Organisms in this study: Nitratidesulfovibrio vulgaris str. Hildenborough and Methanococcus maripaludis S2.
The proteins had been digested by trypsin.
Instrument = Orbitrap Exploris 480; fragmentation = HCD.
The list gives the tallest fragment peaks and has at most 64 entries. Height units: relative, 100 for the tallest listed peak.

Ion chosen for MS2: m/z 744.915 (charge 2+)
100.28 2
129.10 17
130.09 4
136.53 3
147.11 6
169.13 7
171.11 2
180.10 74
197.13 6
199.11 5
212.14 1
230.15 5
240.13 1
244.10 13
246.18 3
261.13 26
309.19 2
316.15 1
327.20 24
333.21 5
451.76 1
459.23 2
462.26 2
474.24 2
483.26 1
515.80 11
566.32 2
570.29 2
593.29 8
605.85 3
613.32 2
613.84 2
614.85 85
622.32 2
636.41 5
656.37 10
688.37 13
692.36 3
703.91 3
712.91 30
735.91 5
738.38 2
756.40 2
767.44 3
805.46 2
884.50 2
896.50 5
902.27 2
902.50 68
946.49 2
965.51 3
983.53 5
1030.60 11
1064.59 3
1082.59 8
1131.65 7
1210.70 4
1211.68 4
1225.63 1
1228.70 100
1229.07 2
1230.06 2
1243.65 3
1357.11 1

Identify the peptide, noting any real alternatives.
1. LM[Oxidation]PTKPLVMESVK 0.99

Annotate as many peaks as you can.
[(147.11, "y1"), (246.18, "y2"), (333.21, "y3"), (462.26, "y4"), (593.29, "y5"), (692.36, "y6"), (805.46, "y7"), (902.50, "y8"), (451.76, "y8++"), (1030.60, "y9"), (515.80, "y9++"), (1131.65, "y10"), (566.32, "y10++"), (1228.70, "y11"), (614.85, "y11++"), (688.37, "y12++"), (261.13, "b2"), (459.23, "b4"), (1243.65, "b11"), (622.32, "b11++"), (129.10, "y1-H2O"), (130.09, "y1-NH3"), (884.50, "y8-H2O"), (1210.70, "y11-H2O"), (1211.68, "y11-NH3"), (605.85, "y11-H2O++"), (656.37, "y12-CH4SO++"), (197.13, "b2-CH4SO"), (570.29, "b5-NH3"), (1225.63, "b11-H2O"), (613.32, "b11-H2O++"), (712.91, "prec-CH4SO++"), (735.91, "prec-H2O++"), (171.11, "int(PT-CO)"), (199.11, "int(PT)"), (212.14, "int(TK-H2O)"), (230.15, "int(TK)"), (309.19, "int(PTK-H2O)"), (316.15, "int(ESV)"), (327.20, "int(PTK)"), (474.24, "int(M[Oxidation]PTK)"), (636.41, "int(PTKPLV)")]

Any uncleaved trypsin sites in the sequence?
No site was missed.

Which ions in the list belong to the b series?
b2, b4 and b11.

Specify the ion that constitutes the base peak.
m/z 1228.70 is due to y11, that is, the last 11 residues (PTKPLVMESVK), charge 1+.

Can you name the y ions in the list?
y1, y2, y3, y4, y5, y6, y7, y8, y9, y10, y11 and y12.